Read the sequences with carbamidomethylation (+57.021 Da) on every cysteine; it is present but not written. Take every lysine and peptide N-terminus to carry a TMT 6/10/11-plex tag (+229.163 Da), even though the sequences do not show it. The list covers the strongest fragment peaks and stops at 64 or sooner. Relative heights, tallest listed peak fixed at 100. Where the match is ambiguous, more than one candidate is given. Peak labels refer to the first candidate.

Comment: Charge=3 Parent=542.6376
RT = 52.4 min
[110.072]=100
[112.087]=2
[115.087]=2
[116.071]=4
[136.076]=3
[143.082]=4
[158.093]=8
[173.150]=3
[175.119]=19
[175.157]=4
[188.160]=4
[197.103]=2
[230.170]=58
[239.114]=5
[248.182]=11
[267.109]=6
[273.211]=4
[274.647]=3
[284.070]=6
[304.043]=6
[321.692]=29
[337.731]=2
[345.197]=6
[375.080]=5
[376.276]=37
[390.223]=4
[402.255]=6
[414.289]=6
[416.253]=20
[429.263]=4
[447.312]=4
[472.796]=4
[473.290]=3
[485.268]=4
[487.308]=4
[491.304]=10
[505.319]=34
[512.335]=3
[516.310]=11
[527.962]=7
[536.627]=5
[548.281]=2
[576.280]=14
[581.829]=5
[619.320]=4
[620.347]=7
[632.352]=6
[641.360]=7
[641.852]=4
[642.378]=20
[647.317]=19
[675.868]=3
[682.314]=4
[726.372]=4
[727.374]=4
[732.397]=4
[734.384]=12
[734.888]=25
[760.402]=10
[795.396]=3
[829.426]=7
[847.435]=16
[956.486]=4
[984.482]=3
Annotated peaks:
tag ion	230.17
b3^2	416.25
y1	175.12
b5^2	516.31
y1-NH3	158.09
y9^2	641.36
b1	345.20
b7^2	632.35
b6^2	581.83
p-H2O^3	536.63
y6	682.31
b4^2	472.80
y7	795.40
b8^2	675.87
imm. R-NH3	112.09
Sequence: DKEISMTSTR
Confidence in the match: 99%
Runners-up: none found
Modified residues: only the fixed ones
Formula: C62[13C]8H122N16[15N]2O23S
Explained intensity: 25%
Backbone bonds with an ion: 8 of 9
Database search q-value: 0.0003
From protein: Protein AMBP (AMBP, E1CJT2)
Location: 76-85
Protein's organism: Felis catus
Precursor neutral mass: 1624.891 Da
Residues the ladder does not order: K2-E3
Likely also present: WCAISHHEK [z=3] - y1 376.28, y2 505.32, b2 576.28, y3 642.38, b3 647.32, b4 760.40, b5 847.44

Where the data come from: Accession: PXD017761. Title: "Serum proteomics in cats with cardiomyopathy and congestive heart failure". In terms of species, the sample is from Felis catus. The digest was prepared with trypsin. The mass spectrometer used for acquisition was Q Exactive.